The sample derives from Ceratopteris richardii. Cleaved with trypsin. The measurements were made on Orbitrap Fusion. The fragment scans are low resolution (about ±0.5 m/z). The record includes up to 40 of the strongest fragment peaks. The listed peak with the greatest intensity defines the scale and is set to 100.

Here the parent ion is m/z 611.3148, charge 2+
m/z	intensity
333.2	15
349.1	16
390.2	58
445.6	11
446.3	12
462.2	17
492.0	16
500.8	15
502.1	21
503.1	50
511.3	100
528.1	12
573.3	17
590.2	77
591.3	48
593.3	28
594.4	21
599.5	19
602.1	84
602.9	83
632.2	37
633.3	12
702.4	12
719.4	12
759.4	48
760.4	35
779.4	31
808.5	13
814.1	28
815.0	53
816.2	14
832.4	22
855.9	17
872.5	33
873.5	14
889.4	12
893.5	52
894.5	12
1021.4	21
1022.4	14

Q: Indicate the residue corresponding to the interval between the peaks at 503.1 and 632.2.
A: Gap: 129.1 | Match: glutamate (E) | Residue mass: 129.0

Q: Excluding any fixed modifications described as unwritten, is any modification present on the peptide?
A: No, none.

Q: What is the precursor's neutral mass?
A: 1220.615 Da, where the mass equals 2 times (m/z − 1.00728).

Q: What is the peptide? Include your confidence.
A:
1. SLQNFEIGGTR [0.99]

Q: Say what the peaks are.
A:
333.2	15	y3
349.1	16	?
390.2	58	y4
445.6	11	?
446.3	12	?
462.2	17	?
492.0	16	?
500.8	15	?
502.1	21	?
503.1	50	y5
511.3	100	y9²⁺
528.1	12	?
573.3	17	b5-NH3
590.2	77	b5
591.3	48	?
593.3	28	?
594.4	21	?
599.5	19	?
602.1	84	precursor-H2O²⁺
602.9	83	?
632.2	37	y6
633.3	12	y6+i
702.4	12	?
719.4	12	b6
759.4	48	?
760.4	35	?
779.4	31	y7
808.5	13	?
814.1	28	?
815.0	53	?
816.2	14	?
832.4	22	b7
855.9	17	?
872.5	33	?
873.5	14	?
889.4	12	b8
893.5	52	y8
894.5	12	y8+i
1021.4	21	y9
1022.4	14	y9+i